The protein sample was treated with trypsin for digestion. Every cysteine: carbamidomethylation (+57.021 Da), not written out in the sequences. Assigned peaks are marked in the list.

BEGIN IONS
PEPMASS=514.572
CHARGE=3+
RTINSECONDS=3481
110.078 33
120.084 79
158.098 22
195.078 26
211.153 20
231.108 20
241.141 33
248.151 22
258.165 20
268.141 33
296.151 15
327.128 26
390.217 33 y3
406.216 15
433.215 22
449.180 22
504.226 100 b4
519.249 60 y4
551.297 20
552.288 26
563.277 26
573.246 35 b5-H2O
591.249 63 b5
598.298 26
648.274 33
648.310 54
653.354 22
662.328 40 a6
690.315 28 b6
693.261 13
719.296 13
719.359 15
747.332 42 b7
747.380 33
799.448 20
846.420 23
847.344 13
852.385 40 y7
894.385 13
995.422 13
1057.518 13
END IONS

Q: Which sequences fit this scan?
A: TRMDSVGFEESQR
Match probability: 99%

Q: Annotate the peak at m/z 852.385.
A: At m/z 852.385: y7, corresponding to the last 7 residues (GFEESQR), charge 1+.

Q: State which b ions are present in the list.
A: b4, b5, b6 and b7.

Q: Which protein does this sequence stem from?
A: DUF374 domain-containing protein (HPATCC43504_01474, A0AAD1DCL4, Helicobacter pylori), residues 204 to 216 (other genes whose proteins hold it: 14).

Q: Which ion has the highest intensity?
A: For m/z 504.226, the assignment is b4: the first 4 residues (TRMD), charge 1+.